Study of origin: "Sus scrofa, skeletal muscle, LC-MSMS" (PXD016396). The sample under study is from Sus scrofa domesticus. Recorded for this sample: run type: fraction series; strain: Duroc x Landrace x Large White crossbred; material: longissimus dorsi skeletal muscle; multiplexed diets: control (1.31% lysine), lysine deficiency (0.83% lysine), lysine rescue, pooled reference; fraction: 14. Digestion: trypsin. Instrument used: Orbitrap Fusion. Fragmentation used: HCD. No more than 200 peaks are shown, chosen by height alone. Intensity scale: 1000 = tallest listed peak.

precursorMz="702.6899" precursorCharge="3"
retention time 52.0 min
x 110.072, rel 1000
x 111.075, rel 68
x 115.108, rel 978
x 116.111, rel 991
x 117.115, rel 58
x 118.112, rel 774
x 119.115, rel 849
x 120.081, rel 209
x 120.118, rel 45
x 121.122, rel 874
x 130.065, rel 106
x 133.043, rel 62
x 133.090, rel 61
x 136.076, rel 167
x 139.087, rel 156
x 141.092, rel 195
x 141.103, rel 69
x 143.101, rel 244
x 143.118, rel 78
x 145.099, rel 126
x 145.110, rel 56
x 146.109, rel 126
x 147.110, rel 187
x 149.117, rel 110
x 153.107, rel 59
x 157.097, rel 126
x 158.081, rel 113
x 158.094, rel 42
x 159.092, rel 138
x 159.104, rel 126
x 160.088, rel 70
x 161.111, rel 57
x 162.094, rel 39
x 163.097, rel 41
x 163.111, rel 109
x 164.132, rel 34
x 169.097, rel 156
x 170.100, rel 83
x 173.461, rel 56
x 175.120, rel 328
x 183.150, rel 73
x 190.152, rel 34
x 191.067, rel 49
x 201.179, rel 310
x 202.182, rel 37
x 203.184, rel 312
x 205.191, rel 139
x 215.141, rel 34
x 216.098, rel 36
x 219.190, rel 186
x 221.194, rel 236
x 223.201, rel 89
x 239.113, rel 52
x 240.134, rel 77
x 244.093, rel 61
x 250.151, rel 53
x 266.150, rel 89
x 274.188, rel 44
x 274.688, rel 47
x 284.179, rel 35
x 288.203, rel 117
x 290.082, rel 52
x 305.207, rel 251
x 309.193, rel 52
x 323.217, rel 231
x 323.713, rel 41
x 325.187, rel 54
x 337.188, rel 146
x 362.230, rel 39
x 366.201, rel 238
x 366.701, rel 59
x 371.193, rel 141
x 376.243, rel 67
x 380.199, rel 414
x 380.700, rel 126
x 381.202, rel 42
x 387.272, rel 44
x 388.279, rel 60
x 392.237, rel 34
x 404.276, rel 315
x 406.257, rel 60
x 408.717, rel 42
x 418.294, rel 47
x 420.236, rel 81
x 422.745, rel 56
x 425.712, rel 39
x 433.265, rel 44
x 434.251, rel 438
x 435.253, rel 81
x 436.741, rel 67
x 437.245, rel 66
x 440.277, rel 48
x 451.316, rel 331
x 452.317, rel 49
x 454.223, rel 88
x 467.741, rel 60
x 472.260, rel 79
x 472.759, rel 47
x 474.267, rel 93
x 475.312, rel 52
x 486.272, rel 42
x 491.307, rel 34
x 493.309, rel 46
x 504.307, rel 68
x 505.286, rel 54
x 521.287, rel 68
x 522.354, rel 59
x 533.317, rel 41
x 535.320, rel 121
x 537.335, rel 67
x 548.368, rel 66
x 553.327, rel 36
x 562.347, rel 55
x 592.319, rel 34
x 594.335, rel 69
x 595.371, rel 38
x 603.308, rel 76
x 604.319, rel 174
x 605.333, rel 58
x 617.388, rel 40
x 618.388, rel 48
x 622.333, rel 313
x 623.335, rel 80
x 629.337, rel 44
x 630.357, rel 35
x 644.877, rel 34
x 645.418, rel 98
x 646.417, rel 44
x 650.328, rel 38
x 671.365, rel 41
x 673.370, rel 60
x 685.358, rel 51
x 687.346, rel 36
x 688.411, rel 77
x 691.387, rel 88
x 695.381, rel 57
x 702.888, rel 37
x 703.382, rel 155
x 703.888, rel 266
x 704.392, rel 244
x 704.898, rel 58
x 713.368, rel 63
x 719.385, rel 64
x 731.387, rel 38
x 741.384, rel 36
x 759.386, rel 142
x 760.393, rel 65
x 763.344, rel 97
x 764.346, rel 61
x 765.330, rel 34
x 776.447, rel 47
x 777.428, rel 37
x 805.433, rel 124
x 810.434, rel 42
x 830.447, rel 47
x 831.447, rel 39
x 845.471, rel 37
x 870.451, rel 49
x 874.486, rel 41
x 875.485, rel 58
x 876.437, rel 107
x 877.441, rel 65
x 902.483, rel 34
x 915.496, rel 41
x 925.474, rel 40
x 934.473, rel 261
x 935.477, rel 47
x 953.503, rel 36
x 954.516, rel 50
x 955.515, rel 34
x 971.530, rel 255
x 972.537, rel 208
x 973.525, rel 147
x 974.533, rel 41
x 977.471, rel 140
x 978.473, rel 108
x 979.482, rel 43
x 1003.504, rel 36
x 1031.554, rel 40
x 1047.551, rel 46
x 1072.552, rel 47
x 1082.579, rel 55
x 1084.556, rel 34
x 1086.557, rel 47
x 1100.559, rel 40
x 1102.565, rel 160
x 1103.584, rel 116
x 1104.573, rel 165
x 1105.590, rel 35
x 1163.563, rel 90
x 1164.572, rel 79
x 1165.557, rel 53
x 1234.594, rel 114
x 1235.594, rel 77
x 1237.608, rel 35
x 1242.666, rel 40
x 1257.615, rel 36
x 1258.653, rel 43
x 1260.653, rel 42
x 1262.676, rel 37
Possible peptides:
* [+304.2054]-ETSHLAWTIC[+57.0215]EGELR [99%]
Elemental formula: C84[13C]7H144N25[15N]O29S
Calculated mass: 2105.0518 Da
Precursor error: -1.9 ppm
Bond coverage: 12 of 14
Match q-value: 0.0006
Precursor neutral mass: 2105.048 Da
Assignments:
ion	m/z
imm H	110.07
imm H M+1	111.08
reporter ion	115.11
reporter ion	116.11
reporter ion	117.12
reporter ion	118.11
reporter ion	119.12
reporter ion	120.12
reporter ion	121.12
imm C(cam)	133.04
y1-17	158.09
imm W	159.09
y1	175.12
y2	288.20
b4-18^2	371.19
b4^2	380.20
b4^2 M+1	380.70
b4^2 M+2	381.20
a1	406.26
b1	434.25
b1 M+1	435.25
b5^2	436.74
b5^2 M+1	437.25
b6^2	472.26
b6^2 M+1	472.76
y4	474.27
a3	594.34
y5	603.31
b3-18	604.32
b3	622.33
b3 M+1	623.34
b4-18	741.38
b4	759.39
b4 M+1	760.39
y6	763.34
y6 M+1	764.35
y7	876.44
y7 M+1	877.44
y8	977.47
y8 M+1	978.47
y8 M+2	979.48
y9	1163.56
y9 M+1	1164.57
y10	1234.59
y10 M+1	1235.59